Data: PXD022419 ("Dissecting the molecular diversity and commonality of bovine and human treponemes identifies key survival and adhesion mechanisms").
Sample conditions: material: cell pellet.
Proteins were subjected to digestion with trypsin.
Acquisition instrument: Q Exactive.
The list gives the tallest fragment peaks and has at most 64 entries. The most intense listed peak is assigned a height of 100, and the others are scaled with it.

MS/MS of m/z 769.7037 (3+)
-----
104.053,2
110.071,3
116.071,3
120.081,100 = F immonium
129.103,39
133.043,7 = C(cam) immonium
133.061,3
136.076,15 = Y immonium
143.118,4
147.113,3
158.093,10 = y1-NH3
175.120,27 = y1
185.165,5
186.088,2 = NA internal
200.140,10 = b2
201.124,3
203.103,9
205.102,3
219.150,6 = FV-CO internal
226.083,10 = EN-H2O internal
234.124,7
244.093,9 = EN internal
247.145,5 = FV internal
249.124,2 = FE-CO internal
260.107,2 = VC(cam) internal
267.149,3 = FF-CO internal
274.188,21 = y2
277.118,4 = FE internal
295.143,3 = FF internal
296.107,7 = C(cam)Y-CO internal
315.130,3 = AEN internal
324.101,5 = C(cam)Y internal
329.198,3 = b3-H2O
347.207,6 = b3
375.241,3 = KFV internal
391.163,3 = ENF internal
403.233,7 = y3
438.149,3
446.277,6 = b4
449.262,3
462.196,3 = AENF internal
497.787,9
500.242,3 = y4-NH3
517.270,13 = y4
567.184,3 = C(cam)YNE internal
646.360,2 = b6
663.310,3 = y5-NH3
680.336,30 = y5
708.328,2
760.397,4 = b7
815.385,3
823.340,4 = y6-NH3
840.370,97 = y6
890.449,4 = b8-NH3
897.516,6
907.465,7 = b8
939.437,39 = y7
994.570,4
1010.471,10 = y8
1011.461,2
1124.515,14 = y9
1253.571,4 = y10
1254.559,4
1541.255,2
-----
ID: AKFVAENFFENAVC(cam)YNEVR
Posterior probability: 0.99
Elemental formula: C104H151N27O31S; Observed mass: 2306.089 Da; Residues the ladder does not order: A1-K2, A5-E6